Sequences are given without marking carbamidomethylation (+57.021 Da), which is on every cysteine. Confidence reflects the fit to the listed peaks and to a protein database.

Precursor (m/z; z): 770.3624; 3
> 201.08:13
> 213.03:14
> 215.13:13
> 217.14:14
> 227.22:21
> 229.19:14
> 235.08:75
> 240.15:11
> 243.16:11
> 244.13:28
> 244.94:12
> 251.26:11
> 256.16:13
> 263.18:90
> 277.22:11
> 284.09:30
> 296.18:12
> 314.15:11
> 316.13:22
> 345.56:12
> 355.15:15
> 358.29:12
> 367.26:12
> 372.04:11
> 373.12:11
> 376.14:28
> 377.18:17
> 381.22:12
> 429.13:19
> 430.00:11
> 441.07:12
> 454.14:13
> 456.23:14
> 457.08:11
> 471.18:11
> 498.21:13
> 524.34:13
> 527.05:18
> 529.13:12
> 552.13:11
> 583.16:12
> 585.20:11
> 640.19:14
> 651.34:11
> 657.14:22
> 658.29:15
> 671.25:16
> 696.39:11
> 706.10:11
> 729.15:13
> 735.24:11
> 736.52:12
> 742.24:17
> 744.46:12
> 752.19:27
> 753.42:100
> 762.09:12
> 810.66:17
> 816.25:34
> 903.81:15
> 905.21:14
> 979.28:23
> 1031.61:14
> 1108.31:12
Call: VYLLSLDPWNEYSACGHER
P(correct): 99%
Modified residues: only the fixed ones
Formula: C103H149N27O32S
Theoretical neutral mass: 2308.0583 Da
Precursor mass error: +3.1 ppm
Taxon: Bacillus subtilis
Observed mass: 2308.065 Da
Order not fixed by the main ion series: V1-Y2, L4-D7, P8-N10, A14-C15, H17-R19
Assigned peaks: a2 = 235.08 | b2 = 263.18 | b3 = 376.14 | y3 = 441.07 | b4-H2O = 471.18 | y4 = 498.21 | y5-H2O = 640.19 | b6-H2O = 671.25 | y6 = 729.15 | y12^2 = 753.42 | y7 = 816.25 | y8 = 979.28 | y9 = 1108.31

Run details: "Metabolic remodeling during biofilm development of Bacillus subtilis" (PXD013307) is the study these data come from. The sample is from Bacillus subtilis subsp. subtilis NCIB 3610 = ATCC 6051 = DSM 10. Time-resolved study of metabolic remodeling during pellicle biofilm development in Bacillus subtilis, combining metabolomics, transcriptomics and proteomics. Biofilm cells were sampled at time points from 8 to 32 hours of growth; these runs are proteomic analyses of late biofilm time points. Sample details: strain: NCIB 3610; material: pellicle biofilm cells; time: 32 h. Digestion: trypsin. Spectra were acquired by HCD fragmentation. Fragments were measured at unit resolution, so match them within 0.5 m/z.